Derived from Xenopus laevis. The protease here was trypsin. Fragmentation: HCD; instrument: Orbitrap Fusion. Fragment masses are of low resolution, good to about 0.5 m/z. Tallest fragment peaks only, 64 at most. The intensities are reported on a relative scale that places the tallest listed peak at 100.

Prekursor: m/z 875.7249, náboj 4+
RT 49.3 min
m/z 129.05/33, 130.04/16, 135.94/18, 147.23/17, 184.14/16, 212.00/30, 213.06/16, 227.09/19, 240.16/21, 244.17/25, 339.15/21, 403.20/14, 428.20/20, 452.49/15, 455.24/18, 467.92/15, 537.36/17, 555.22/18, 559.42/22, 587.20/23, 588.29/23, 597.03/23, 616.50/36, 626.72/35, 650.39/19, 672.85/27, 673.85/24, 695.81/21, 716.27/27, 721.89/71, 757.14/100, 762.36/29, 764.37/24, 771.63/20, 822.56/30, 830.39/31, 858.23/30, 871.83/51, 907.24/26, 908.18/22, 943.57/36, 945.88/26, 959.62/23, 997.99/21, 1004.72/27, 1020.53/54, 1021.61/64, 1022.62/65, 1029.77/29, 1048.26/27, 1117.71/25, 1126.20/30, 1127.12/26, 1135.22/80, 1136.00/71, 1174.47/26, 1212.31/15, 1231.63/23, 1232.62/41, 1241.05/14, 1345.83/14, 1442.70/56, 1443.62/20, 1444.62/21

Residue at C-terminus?
K (lysine).

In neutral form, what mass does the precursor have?
That works out to 3498.870 Da: (m/z − 1.00728) × 4.

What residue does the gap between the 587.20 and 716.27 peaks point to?
Peak-to-peak difference 129.07; matches glutamate (E), residue mass 129.04.

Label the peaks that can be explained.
{"y1": 147.23, "y3": 403.20, "y5": 587.20, "y6": 716.27, "y8": 943.57, "y13": 1442.70, "y13^2": 721.89, "y16^2": 858.23, "y17^2": 907.24, "y22^2": 1135.22, "y22^3": 757.14, "y24^2": 1241.05, "y27^3": 945.88, "b4": 455.24, "b9": 1020.53, "b10": 1117.71, "b10^2": 559.42, "b11": 1231.63, "b11^2": 616.50, "b20^2": 1029.77, "y22-18^2": 1126.20, "b2-17": 240.16, "y1-18 or b2^2": 129.05, "y12 or y26-17^2": 1345.83, "y13 isotope": 1443.62}

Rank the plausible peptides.
1. KKPTPIQLNPNPEGTAVNGTPTAETNLEALQKK	0.99

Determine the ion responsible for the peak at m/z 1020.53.
m/z 1020.53 is due to b9, that is, the first 9 residues (KKPTPIQLN), charge 1+.

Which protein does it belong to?
Dual specificity mitogen-activated protein kinase kinase 1 (map2k1, Q05116), residues 4 to 36 (other genes whose proteins hold it: 1).

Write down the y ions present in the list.
y1, y3, y5, y6, y8, y13, y16, y17, y22, y24 and y27.

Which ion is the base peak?
m/z 757.14 = y22^3; the last 22 residues (PEGTAVNGTPTAETNLEALQKK), charge 3+.